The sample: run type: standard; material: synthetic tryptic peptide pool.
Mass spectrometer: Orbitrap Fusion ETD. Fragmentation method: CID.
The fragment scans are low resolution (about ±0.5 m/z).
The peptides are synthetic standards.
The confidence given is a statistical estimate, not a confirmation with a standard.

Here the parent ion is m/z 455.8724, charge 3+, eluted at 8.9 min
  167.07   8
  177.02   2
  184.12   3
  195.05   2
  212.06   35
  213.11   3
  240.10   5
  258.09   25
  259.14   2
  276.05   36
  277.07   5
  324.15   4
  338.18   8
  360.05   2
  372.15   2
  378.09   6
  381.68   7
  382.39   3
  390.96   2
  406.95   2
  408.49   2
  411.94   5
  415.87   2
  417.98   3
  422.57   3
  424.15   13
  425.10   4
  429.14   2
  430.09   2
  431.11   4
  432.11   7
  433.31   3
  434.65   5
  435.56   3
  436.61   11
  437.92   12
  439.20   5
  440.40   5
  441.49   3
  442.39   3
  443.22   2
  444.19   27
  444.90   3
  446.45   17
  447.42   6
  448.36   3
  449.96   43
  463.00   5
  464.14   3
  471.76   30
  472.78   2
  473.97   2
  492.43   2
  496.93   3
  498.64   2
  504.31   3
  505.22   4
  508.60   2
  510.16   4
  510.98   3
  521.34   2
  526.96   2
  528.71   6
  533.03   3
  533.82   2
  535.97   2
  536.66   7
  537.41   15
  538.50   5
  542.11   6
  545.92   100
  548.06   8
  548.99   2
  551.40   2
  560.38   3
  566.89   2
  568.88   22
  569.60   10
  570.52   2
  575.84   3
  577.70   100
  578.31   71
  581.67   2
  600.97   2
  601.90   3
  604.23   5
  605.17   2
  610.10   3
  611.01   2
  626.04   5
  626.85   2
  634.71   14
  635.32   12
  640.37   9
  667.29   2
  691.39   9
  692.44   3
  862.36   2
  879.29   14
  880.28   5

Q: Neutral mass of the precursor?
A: First m/z − 1.00728, then × 3: 1364.595 Da.

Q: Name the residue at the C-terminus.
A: K, that is, lysine.

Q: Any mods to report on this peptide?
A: None to report.

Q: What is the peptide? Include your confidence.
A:
1. PNPDNHSVNDEK, very strong

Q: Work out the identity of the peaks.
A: 577.70 = y(10)++ | 545.92 = b(10)++ | 449.96 = precursor-H2O+++ | 276.05 = y(2) | 212.06 = b(2) | 471.76 = y(8)++ | 258.09 = y(2)-H2O | 568.88 = y(10)-H2O++ | 634.71 = y(11)++ | 424.15 = b(4) | 691.39 = y(6) | 338.18 = b(6)++ | 604.23 = y(5) | 505.22 = y(4) | 425.10 = b(4) 13C | 184.12 = a(2) | 692.44 = y(6) 13C | 605.17 = y(5) 13C

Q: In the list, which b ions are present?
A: b2, b4, b6 and b10.